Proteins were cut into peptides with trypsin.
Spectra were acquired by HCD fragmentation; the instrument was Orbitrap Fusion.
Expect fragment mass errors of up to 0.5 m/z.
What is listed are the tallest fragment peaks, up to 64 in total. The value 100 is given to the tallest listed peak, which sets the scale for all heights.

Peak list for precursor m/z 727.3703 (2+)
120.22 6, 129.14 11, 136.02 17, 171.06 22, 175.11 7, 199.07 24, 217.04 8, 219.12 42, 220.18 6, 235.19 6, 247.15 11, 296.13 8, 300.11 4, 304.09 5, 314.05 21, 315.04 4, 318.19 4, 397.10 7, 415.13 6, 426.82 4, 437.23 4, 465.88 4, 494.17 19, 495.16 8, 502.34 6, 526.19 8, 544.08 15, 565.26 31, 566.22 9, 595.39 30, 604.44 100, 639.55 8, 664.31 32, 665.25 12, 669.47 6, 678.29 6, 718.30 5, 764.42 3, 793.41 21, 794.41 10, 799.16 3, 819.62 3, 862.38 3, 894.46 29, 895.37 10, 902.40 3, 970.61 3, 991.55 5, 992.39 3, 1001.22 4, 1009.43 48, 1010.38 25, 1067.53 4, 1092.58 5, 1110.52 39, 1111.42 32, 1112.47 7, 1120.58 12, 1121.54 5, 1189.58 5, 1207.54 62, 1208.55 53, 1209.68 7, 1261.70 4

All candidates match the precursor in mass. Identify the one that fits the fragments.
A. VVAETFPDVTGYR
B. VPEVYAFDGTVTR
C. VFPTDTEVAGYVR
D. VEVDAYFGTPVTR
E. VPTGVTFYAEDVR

Final answer: C, VFPTDTEVAGYVR. Count the b and y ions that match: 4 for A, 3 for B, 14 for C, 2 for D and 2 for E.

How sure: 0.99
Fragment annotation:
- immonium Y, 136.02
- y1, 175.11
- a2, 219.12
- b2, 247.15
- y7²⁺, 397.10
- y3, 437.23
- y4, 494.17
- y4+i, 495.16
- y5, 565.26
- y5+i, 566.22
- y11-H2O²⁺, 595.39
- y11²⁺, 604.44
- y6, 664.31
- y6+i, 665.25
- p-H2O²⁺, 718.30
- y7, 793.41
- y7+i, 794.41
- y8, 894.46
- y8+i, 895.37
- y9-H2O, 991.55
- y9, 1009.43
- y9+i, 1010.38
- y10-H2O, 1092.58
- y10, 1110.52
- y10+i, 1111.42
- y11-H2O, 1189.58
- y11, 1207.54
- y11+i, 1208.55
- b12-H2O, 1261.70